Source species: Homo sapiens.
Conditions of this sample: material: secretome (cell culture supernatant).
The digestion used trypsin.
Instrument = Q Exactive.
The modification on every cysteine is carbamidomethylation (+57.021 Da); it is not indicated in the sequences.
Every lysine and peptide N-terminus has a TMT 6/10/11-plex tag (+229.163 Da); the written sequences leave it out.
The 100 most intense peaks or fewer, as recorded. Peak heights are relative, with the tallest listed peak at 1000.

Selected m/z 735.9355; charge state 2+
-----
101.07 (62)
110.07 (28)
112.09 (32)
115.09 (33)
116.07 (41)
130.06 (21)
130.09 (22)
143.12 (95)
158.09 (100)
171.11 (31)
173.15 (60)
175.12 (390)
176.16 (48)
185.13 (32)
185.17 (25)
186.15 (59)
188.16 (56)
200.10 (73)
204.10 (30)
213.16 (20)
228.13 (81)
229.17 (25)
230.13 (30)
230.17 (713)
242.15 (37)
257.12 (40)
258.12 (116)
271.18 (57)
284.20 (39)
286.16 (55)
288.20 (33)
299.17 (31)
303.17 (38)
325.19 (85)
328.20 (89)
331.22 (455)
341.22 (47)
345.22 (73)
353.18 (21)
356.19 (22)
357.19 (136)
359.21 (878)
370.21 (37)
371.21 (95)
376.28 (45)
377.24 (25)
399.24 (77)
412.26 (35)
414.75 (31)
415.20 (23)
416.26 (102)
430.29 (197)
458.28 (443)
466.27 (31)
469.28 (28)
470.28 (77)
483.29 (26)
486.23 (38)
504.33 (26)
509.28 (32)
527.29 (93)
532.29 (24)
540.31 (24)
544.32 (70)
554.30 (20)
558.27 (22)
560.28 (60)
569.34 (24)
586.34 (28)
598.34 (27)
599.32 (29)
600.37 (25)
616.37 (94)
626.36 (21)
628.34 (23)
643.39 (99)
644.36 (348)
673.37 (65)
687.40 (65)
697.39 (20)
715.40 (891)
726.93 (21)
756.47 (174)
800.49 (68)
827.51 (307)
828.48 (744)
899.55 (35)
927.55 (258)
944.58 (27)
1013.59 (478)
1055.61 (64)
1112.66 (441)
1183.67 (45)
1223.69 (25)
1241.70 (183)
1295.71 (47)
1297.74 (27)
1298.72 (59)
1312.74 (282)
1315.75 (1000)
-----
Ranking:
* EVWALVQAGIR (99%)
Modifications: only the fixed ones; Calculated mass: 1469.8557 Da; Matched intensity: 76%; Protein: Fatty acid synthase (FASN, P49327); Residues: 1809-1819; Measured neutral mass: 1469.856 Da
Interpreted peaks: 175.12 [y1], 288.20 [y2], 345.22 [y3], 416.26 [y4], 544.32 [y5], 643.39 [y6], 756.47 [y7], 827.51 [y8], 1013.59 [y9], 1112.66 [y10], 359.21 [b1], 458.28 [b2], 644.36 [b3], 715.40 [b4], 828.48 [b5], 927.55 [b6], 1055.61 [b7], 1183.67 [b9], 158.09 [y1-17], 271.18 [y2-17], 328.20 [y3-17], 399.24 [y4-17], 527.29 [y5-17], 697.39 [b4-18], 331.22 [a1], 430.29 [a2], 616.37 [a3], 687.40 [a4], 800.49 [a5], 899.55 [a6], 726.93 [p-18^2], 143.12 [int GI-28], 171.11 [int GI], 185.13 [int AL], 185.17 [int LV-28], 200.10 [int QA], 213.16 [int LV], 228.13 [int VQ], 230.13 [int WA-28], 242.15 [int AGI], 257.12 [int QAG], 258.12 [int WA], 284.20 [int ALV], 286.16 [int VW], 299.17 [int VQA], 341.22 [int LVQ], 356.19 [int VQAG], 357.19 [int VWA], 370.21 [int QAGI], 371.21 [int WAL], 412.26 [int ALVQ], 470.28 [int VWAL], 101.07 [immonium Q], 112.09 [immonium R-17], 230.17 [intact tag]